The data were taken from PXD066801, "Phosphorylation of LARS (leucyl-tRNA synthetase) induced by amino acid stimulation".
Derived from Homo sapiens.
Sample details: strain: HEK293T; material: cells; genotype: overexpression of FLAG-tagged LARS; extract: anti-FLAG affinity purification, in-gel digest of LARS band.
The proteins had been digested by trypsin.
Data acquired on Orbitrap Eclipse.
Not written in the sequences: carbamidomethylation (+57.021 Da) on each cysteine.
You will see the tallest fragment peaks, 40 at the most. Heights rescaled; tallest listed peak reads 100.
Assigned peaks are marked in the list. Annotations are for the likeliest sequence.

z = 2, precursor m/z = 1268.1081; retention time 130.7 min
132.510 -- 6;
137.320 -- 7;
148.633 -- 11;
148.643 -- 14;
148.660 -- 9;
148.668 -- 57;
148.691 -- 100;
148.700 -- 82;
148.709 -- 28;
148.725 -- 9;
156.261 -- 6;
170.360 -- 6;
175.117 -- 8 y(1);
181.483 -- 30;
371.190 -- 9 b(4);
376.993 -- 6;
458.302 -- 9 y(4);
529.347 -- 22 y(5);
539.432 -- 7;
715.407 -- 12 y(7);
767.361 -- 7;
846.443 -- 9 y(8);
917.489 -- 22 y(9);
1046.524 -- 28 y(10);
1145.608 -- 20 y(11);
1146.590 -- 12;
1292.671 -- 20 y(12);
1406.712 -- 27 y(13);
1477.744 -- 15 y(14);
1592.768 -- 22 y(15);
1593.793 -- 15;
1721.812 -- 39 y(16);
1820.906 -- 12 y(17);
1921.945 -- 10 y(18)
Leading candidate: ALADAGDTVEDANFVEAMADAGILR 99%
Chemical formula: C107H171N29O40S; Monoisotopic mass: 2534.1959 Da; Precursor error: +2.3 ppm; Share of listed intensity explained: 41%; Cleavages seen: 16 of 24; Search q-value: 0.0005; Protein match: Leucine--tRNA ligase, cytoplasmic (LARS1, Q9P2J5); Residues: 742-766; Observed mass: 2534.202 Da